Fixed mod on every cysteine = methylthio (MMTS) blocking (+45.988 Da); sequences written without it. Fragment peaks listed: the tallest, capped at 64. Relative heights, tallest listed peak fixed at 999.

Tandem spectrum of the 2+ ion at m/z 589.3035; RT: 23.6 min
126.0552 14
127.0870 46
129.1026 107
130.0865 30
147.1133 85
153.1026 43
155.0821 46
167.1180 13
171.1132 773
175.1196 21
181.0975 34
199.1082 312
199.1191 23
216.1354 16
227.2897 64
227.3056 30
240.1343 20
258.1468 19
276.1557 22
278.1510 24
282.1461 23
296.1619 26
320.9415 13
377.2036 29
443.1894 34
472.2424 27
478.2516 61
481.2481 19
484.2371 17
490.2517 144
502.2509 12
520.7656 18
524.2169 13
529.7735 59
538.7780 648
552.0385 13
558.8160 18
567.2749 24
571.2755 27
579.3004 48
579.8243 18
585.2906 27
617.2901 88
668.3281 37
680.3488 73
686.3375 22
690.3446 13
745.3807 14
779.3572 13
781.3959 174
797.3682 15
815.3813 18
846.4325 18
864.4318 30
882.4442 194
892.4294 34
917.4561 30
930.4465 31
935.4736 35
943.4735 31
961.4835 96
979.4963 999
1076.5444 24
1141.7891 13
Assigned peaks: 147.1133 y1 +K, 276.1557 y2 +E, 377.2036 y3 +T, 478.2516 y4 +T, 579.3004 y5 +T, 680.3488 y6 +T, 781.3959 y7 +T, 882.4442 y8 +T, 979.4963 y9 +P, 490.2517 y9++, 1076.5444 y10 +P, 538.7780 y10++, 199.1082 b2 +TP, 296.1619 b3 +P, 129.1026 y1-H2O, 130.0865 y1-NH3, 258.1468 y2-H2O, 864.4318 y8-H2O, 961.4835 y9-H2O, 481.2481 y9-H2O++, 529.7735 y10-H2O++, 181.0975 b2-H2O, 278.1510 b3-H2O, 171.1132 a2, 502.2509 int(PTTTT)
Possible sequences:
1. TPPTTTTTTEK: 99%
Formula: C49H84N12O21
Calculated monoisotopic mass: 1176.5874 Da
Mass error: +4.3 ppm
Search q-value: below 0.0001

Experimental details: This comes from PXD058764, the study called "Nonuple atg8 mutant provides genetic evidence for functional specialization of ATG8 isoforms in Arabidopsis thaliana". Source organism: Arabidopsis thaliana. The sample: strain: Col-0; material: seedlings, 7-day-old; extract: streptavidin pull-down of biotinylated proteins, on-bead trypsin digest. The proteins had been digested by trypsin. Which instrument and fragmentation? Orbitrap Exploris 480 and HCD.